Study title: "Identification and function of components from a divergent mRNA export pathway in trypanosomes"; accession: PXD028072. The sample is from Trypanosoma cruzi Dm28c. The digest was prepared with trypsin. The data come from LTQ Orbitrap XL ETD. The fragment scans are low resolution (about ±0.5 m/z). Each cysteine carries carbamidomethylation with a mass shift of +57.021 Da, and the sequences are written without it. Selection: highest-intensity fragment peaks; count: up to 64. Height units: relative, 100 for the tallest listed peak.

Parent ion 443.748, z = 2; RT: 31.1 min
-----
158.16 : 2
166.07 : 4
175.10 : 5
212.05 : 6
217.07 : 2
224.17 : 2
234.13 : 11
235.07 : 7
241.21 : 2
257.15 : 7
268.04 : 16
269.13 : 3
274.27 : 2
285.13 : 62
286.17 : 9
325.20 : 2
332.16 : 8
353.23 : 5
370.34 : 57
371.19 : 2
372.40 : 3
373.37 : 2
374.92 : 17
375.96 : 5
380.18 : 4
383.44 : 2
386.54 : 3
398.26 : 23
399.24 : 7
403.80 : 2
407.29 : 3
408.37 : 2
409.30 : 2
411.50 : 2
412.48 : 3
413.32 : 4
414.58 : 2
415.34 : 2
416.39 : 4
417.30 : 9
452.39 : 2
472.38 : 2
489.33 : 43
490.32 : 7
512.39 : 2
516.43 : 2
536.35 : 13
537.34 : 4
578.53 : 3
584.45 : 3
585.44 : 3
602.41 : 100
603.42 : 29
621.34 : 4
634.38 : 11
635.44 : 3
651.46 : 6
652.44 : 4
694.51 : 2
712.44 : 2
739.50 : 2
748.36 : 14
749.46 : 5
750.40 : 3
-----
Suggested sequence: FHINTVR - confident
Modified residues: none
Theoretical neutral mass: 885.4821 Da
Explained intensity: 59%
Backbone bonds with an ion: 5 of 6
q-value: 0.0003
Neutral mass: 885.481 Da
Peak annotations: 602.41 -> y5+, 285.13 -> b2+, 370.34 -> a3+ or y6++, 489.33 -> y4+, 603.42 -> y5+ iso1, 398.26 -> b3+, 490.32 -> y4+ iso1, 399.24 -> b3+ iso1, 175.10 -> y1+, 380.18 -> b3-H2O+, 584.45 -> y5-H2O+, 274.27 -> y2+, 512.39 -> b4+, 712.44 -> b6+